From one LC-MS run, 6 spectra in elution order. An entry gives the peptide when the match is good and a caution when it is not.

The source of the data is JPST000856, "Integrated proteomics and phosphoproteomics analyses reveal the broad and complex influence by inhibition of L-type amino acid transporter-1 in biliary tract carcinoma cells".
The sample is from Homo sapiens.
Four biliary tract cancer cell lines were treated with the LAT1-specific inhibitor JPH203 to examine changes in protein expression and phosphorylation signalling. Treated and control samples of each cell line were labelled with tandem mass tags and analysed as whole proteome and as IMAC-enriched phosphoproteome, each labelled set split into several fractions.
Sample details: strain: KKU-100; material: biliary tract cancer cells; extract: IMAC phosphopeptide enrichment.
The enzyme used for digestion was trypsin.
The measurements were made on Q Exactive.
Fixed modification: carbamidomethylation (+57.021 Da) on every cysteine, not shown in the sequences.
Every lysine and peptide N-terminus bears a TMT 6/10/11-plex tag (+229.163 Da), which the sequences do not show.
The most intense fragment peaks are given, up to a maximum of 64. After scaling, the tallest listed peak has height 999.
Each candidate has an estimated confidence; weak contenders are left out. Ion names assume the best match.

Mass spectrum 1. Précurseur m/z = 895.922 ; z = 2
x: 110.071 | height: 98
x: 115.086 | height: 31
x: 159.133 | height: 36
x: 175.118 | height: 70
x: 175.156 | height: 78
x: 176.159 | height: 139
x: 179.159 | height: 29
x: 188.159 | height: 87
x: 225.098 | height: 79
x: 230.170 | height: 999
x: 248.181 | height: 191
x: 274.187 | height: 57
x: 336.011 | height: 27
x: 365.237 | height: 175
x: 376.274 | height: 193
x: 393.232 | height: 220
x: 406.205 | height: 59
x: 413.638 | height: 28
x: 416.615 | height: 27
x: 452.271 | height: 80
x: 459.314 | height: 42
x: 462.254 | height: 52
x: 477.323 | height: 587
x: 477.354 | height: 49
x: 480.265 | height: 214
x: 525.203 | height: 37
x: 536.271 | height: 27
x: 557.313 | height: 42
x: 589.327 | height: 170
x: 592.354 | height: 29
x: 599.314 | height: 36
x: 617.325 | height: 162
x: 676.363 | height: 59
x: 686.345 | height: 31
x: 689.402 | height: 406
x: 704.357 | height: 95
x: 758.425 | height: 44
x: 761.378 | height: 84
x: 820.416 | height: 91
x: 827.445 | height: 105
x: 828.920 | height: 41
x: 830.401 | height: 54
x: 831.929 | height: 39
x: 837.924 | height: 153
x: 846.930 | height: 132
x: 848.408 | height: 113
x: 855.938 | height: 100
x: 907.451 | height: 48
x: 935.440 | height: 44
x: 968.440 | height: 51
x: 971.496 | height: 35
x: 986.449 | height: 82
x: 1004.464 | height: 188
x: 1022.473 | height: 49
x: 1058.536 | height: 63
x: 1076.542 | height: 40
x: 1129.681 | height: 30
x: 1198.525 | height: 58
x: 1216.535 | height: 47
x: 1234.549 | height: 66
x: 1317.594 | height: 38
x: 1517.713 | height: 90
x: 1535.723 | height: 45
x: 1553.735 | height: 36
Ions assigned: 376.27 [y1 +K], 477.32 [y2 +T], 592.35 [y3 +D], 689.40 [y4 +P], 393.23 [b1 +Y], 480.27 [b2 +S], 617.33 [b3 +H], 704.36 [b4 +S], 761.38 [b5 +G], 848.41 [b6 +S], 935.44 [b7 +S], 459.31 [y2-H2O], 758.43 [y5-H3PO4], 1076.54 [y9-H3PO4], 462.25 [b2-H2O], 599.31 [b3-H2O], 686.35 [b4-H2O], 830.40 [b6-H2O], 1004.46 [b8-H3PO4], 1216.54 [b10-H3PO4], 1317.59 [b11-H3PO4], 365.24 [a1], 452.27 [a2], 589.33 [a3], 676.36 [a4], 820.42 [a6], 907.45 [a7], 846.93 [parent-H3PO4++], 225.10 [int. SH], 110.07 [immonium H], 230.17 [tag ion]
Best hit: YSHSGSSS[Phospho]PDTK - 99%
Intensity explained: 69%; Order taken from the database: none

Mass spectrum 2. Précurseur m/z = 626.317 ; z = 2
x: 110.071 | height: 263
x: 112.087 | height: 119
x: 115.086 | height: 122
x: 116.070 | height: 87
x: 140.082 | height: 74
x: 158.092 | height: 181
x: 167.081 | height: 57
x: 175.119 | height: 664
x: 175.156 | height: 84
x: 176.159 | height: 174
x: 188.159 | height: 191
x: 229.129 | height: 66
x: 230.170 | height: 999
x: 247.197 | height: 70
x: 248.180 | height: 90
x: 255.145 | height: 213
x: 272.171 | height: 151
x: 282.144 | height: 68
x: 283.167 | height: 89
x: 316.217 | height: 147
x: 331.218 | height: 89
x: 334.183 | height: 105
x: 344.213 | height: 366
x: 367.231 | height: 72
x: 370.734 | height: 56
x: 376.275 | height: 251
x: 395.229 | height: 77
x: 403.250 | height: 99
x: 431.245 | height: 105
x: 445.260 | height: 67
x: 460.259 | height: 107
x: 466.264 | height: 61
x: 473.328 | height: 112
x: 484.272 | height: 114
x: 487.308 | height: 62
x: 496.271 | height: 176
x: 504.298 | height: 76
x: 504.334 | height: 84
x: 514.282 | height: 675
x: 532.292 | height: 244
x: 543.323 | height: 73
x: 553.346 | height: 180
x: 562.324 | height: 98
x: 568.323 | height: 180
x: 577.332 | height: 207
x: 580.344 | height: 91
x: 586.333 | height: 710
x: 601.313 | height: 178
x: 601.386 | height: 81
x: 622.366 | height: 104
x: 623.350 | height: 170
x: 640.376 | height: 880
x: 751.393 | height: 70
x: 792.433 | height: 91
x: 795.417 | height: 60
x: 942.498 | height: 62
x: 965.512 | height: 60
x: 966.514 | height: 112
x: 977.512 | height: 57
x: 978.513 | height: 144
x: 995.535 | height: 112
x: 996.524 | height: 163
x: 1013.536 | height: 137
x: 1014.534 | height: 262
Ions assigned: 175.12 [y1 +R], 543.32 [y5], 640.38 [y6 +P], 344.21 [b1 +N], 431.25 [b2 +S], 158.09 [y1-NH3], 229.13 [y2-NH3], 622.37 [y6-H2O], 623.35 [y6-NH3], 514.28 [b3-H3PO4], 795.42 [b6-H3PO4], 316.22 [a1], 403.25 [a2], 577.33 [parent-H3PO4++], 282.14 [int. PPS], 395.23 [int. PPSL], 466.26 [int. PPSLA], 112.09 [immonium R-NH3], 230.17 [tag ion]
Best hit: NST[Phospho]PPSLAR - 98%
Intensity explained: 46%; Order taken from the database: P5-A8

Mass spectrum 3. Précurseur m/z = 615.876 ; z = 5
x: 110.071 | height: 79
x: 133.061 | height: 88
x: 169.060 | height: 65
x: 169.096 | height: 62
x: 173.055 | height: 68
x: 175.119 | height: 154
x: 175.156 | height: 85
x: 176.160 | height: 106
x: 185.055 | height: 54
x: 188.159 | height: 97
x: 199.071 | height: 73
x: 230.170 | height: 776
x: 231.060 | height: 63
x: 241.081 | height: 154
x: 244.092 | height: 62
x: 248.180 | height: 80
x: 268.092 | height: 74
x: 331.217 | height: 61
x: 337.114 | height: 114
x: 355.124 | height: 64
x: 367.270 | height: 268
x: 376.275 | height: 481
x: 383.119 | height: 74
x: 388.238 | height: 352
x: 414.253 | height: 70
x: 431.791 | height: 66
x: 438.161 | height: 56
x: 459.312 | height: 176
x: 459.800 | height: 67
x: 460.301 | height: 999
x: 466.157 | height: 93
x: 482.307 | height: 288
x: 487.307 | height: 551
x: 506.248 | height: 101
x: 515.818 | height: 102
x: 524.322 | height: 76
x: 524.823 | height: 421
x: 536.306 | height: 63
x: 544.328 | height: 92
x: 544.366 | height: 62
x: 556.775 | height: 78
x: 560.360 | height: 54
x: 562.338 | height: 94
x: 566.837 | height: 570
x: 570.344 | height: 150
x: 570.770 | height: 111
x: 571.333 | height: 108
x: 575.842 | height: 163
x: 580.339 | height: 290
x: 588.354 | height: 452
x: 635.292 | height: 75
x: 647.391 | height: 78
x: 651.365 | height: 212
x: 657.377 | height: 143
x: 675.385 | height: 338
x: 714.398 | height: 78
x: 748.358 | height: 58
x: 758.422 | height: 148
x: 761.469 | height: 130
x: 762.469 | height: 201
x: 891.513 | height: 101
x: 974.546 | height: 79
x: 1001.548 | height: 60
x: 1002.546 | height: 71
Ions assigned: 376.28 [y1 +K], 367.27 [y2++ +K], 431.79 [y3++ +E], 460.30 [y4++ +G], 524.82 [y5++ +E], 331.22 [b1 +T], 388.24 [b2 +G], 487.31 [b3 +V], 588.35 [b4 +T], 675.39 [b5 +S], 515.82 [y5-H2O++], 580.34 [y6-NH3++], 570.34 [b4-H2O], 657.38 [b5-H2O], 758.42 [b6-H2O], 459.31 [a3], 560.36 [a4], 647.39 [a5], 173.06 [int. GD], 231.06 [int. DD], 244.09 [int. DQ], 544.33 [int. GEK], 230.17 [tag ion]
Best hit: TGVTSTS[Phospho]DS[Phospho]EEEGDDQEGEKK - 45%; alternatively TGVTST[Phospho]SDS[Phospho]EEEGDDQEGEKK - 30%; alternatively TGVTST[Phospho]S[Phospho]DSEEEGDDQEGEKK - 25%

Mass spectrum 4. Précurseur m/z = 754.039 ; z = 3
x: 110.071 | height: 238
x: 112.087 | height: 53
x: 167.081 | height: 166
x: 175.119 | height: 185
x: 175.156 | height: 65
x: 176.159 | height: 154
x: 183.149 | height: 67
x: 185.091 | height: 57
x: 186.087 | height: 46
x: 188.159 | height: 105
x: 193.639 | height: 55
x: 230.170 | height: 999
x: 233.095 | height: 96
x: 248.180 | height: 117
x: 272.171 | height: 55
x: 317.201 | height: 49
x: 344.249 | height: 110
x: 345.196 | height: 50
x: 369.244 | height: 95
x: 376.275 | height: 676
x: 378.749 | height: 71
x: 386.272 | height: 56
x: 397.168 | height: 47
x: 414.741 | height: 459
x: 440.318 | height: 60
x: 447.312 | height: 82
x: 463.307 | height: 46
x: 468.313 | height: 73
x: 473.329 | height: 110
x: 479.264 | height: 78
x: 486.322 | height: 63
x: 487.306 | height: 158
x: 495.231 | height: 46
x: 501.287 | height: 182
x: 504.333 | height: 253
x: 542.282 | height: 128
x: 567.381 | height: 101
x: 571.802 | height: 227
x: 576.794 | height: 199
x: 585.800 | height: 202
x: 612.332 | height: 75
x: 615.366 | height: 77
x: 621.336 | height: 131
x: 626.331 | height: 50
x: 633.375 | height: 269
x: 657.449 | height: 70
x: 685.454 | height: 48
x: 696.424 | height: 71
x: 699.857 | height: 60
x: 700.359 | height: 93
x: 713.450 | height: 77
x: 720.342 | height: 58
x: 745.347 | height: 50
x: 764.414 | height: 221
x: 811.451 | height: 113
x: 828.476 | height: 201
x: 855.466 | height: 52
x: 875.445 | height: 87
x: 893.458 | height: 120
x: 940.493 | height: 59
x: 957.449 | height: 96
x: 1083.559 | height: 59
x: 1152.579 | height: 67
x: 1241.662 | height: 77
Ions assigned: 376.28 [y1 +K], 504.33 [y2 +Q], 633.38 [y3 +E], 764.41 [y4 +M], 893.46 [y5 +E], 386.27 [b1 +R], 193.64 [b1++], 713.45 [b4 +VVE], 828.48 [b5 +D], 414.74 [b5++], 479.26 [b6++ +E], 486.32 [y2-H2O], 487.31 [y2-NH3], 615.37 [y3-H2O], 875.45 [y5-H2O], 468.31 [b2-NH3], 567.38 [b3-NH3], 696.42 [b4-NH3], 811.45 [b5-NH3], 940.49 [b6-NH3], 1083.56 [b8-H3PO4], 542.28 [b8-H3PO4++], 585.80 [b9-H3PO4++], 699.86 [b11-H3PO4++], 685.45 [a4], 112.09 [immonium R-NH3], 230.17 [tag ion], 700.36 [b11-H3PO4++ iso1]
Best hit: RVVEDEGS[Phospho]SVEMEQK - 95%
Intensity explained: 59%; Order taken from the database: V2-E4, G7-V10

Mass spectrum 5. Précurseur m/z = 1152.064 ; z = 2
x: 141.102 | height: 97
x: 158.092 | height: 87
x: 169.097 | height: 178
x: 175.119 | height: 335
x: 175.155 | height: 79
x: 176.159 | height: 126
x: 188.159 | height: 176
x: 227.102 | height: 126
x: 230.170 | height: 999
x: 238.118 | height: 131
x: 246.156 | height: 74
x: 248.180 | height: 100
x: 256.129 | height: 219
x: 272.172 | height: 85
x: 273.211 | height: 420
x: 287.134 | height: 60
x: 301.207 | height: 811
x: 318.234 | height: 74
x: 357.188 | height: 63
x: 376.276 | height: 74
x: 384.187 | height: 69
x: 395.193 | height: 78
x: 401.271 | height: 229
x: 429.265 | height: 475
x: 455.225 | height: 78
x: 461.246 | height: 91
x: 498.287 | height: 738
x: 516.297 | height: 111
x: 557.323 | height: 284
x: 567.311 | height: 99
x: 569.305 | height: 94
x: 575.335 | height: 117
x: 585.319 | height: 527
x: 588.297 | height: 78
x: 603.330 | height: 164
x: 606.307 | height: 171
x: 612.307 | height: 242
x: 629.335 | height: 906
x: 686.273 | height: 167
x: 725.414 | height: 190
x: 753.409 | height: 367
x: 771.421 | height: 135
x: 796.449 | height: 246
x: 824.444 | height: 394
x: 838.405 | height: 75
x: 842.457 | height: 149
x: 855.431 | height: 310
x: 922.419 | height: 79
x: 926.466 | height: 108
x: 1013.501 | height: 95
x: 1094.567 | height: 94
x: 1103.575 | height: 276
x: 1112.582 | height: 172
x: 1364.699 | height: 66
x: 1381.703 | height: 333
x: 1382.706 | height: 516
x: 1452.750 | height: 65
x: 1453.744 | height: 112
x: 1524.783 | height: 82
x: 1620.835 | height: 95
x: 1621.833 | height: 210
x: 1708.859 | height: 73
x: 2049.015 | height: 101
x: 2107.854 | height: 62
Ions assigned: 175.12 [y1 +R], 246.16 [y2 +A], 461.25 [y4 +SQ], 629.34 [y6 +PA], 855.43 [y8 +PE], 926.47 [y9 +A], 1013.50 [y10 +S], 1381.70 [y14], 1452.75 [y15 +A], 1620.84 [y17 +PA], 301.21 [b1 +A], 429.27 [b2 +Q], 516.30 [b3 +S], 922.42 [b7], 158.09 [y1-NH3], 357.19 [y3-NH3], 612.31 [y6-NH3], 838.41 [y8-NH3], 498.29 [b3-H2O], 585.32 [b4-H3PO4], 753.41 [b6-H3PO4], 824.44 [b7-H3PO4], 273.21 [a1], 401.27 [a2], 141.10 [int. PA-CO], 169.10 [int. PA], 227.10 [int. PE], 238.12 [int. PAS-H2O], 256.13 [int. PAS], 287.13 [int. ASQ], 384.19 [int. PASQ], 395.19 [int. APEP], 455.23 [int. PASQA], 230.17 [tag ion], 1382.71 [y14 iso1], 1453.74 [y15 iso1]
Best hit: AQSS[Phospho]PAAPASLSAPEPASQAR - 95%
Intensity explained: 72%; Order taken from the database: P5-A6, P8-L11, P14-E15, P16-A17, S18-Q19

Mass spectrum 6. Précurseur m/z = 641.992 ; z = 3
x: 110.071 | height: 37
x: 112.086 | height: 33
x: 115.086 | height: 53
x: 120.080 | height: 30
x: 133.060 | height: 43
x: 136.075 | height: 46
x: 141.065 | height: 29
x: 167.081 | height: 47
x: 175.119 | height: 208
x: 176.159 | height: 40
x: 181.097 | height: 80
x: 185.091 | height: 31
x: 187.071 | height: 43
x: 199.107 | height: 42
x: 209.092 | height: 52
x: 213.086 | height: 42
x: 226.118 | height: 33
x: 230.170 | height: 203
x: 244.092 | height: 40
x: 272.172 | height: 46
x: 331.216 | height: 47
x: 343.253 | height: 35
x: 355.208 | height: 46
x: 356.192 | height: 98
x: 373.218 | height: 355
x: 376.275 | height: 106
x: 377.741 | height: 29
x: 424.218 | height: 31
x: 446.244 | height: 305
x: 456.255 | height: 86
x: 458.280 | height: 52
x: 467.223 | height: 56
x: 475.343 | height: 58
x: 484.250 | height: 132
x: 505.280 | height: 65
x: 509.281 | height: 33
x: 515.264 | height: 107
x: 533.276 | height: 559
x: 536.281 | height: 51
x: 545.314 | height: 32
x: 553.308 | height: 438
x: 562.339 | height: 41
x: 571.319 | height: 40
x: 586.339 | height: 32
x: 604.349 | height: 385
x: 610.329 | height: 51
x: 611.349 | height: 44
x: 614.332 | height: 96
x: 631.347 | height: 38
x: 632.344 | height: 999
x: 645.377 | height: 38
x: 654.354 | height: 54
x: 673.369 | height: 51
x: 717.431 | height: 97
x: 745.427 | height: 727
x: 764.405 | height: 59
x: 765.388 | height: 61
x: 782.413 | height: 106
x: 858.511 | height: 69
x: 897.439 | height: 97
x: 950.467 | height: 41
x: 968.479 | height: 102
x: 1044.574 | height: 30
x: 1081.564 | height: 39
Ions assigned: 175.12 [y1 +R], 373.22 [y3 +PT], 331.22 [b1 +T], 446.24 [b2 +D], 533.28 [b3 +S], 632.34 [b4 +V], 745.43 [b5 +I], 858.51 [b6 +I], 1044.57 [b8 +AD], 355.21 [y3-H2O], 356.19 [y3-NH3], 456.26 [y4-H3PO4], 553.31 [y5-H3PO4], 654.35 [y6-H3PO4], 782.41 [y7-H3PO4], 897.44 [y8-H3PO4], 968.48 [y9-H3PO4], 1081.56 [y10-H3PO4], 515.26 [b3-H2O], 614.33 [b4-H2O], 505.28 [a3], 604.35 [a4], 717.43 [a5], 181.10 [int. TP-H2O], 187.07 [int. AD], 199.11 [int. TP], 244.09 [int. DQ], 112.09 [immonium R-NH3], 230.17 [tag ion]
Best hit: TDSVIIADQTPT[Phospho]PTR - 90%; alternatively TDSVIIADQT[Phospho]PTPTR - 10%
Intensity explained: 77%; Order taken from the database: A7-D8, Q9-T12, P13-T14